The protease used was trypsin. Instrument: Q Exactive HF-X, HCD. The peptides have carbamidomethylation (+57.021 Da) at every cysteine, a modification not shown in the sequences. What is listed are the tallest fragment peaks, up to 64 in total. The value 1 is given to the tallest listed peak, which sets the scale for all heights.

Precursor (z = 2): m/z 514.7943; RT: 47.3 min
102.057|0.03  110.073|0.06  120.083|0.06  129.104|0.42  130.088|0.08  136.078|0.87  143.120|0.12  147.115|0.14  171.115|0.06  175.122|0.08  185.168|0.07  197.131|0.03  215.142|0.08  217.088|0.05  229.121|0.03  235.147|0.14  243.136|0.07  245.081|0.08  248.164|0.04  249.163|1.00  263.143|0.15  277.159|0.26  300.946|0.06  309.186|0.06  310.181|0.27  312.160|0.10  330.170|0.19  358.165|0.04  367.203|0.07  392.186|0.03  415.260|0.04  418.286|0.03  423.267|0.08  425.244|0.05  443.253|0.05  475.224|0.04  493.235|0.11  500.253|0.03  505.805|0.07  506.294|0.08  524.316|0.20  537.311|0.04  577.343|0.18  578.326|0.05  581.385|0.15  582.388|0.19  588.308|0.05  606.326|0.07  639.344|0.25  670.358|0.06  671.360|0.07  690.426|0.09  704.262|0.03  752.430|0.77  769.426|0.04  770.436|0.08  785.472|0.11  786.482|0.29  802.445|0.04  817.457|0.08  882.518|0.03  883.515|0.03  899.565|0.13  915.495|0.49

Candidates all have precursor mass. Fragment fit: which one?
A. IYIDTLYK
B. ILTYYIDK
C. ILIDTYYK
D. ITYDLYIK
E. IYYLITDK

Chosen: A (IYIDTLYK).

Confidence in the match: almost certain, 99%
Peak labels: 129.10 -> y1-H2O, 130.09 -> y1-NH3, 136.08 -> immonium Y, 147.12 -> y1, 197.13 -> internal-TL-H2O, 215.14 -> internal-TL, 229.12 -> internal-ID, 249.16 -> a2, 277.16 -> b2, 310.18 -> y2, 312.16 -> internal-IDT-H2O, 330.17 -> internal-IDT, 392.19 -> internal-YID, 423.27 -> y3, 493.24 -> internal-YIDT, 524.32 -> y4, 578.33 -> a5, 588.31 -> b5-H2O, 606.33 -> b5, 639.34 -> y5, 752.43 -> y6, 915.50 -> y7